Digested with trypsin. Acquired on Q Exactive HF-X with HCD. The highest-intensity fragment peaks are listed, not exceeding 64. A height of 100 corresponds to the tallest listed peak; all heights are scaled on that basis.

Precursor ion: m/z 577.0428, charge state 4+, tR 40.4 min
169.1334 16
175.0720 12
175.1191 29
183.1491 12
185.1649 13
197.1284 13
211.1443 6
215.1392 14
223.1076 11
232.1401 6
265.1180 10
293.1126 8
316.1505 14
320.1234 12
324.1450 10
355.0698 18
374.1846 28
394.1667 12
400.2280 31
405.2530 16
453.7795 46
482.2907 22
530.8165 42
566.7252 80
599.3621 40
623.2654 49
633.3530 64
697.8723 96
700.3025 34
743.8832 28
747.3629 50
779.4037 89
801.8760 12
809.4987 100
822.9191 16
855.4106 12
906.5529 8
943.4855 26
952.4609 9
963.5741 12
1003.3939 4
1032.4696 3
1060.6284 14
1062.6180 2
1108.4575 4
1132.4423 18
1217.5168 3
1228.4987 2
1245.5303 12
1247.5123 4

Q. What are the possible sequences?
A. HWNHPDSEELPGPPIAKPQR
Confidence: secure, 99%

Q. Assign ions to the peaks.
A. 175.12 [y(1)] | 183.15 [int. LP-CO] | 211.14 [int. LP] | 324.15 [b(2)] | 394.17 [b(6)^2] | 400.23 [y(3)] | 405.25 [y(7)^2] | 453.78 [y(8)^2] | 482.29 [y(9)^2] | 530.82 [y(10)^2] | 566.73 [b(9)^2] | 599.36 [y(5)] | 623.27 [b(10)^2] | 700.30 [b(12)^2] | 809.50 [y(7)] | 906.55 [y(8)] | 963.57 [y(9)] | 1003.39 [b(8)] | 1060.63 [y(10)] | 1132.44 [b(9)] | 1228.50 [b(10)-NH3] | 1245.53 [b(10)]

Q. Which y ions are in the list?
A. y1, y3, y5, y7, y8, y9 and y10.

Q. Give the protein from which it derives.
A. Wings apart-like protein homolog (Wapl, Q65Z40), residues 568 to 587.

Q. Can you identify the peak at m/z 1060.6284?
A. The ion observed at m/z 1060.6284 is y(10). It represents the last 10 residues (PGPPIAKPQR), charge 1+.

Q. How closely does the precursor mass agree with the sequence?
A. Calculated m/z: 577.0423; error: +0.9 ppm.